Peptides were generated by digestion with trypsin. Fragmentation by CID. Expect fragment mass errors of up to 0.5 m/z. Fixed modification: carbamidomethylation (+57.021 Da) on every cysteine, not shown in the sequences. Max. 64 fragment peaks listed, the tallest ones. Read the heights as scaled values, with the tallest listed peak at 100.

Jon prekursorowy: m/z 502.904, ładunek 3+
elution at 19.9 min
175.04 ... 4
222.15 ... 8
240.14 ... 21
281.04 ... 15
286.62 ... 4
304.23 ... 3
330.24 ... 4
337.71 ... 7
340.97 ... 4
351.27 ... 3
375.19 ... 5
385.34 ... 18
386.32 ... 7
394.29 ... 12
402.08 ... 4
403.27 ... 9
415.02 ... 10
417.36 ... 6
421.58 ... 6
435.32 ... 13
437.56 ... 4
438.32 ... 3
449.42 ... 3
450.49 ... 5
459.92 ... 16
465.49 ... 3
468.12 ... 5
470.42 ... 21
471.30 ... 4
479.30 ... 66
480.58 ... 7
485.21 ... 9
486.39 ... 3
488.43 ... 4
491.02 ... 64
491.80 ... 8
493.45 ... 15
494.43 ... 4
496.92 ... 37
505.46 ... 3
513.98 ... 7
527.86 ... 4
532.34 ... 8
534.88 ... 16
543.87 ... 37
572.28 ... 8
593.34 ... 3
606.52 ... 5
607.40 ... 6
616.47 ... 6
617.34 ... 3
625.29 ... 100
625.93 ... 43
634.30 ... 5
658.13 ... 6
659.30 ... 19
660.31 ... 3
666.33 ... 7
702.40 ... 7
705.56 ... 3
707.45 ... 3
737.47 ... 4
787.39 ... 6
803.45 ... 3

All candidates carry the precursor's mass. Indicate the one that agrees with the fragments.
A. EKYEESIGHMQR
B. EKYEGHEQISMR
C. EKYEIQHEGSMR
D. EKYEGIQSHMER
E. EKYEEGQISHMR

Best fit: D
Count of matched b and y ions: 8 for A, 11 for B, 7 for C, 17 for D and 10 for E.

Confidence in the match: very strong, 99%
Interpreted peaks:
- 175.04: y1+
- 435.32: y3+
- 572.28: y4+
- 659.30: y5+
- 787.39: y6+
- 394.29: y6++
- 479.30: y8++
- 543.87: y9++
- 625.29: y10++
- 607.40: b5+
- 385.34: y6-H2O++
- 470.42: y8-H2O++
- 534.88: y9-H2O++
- 240.14: b2-H2O+
- 403.27: b3-H2O+
- 532.34: b4-H2O+
- 496.92: precursor-H2O+++
- 660.31: y5+ isotope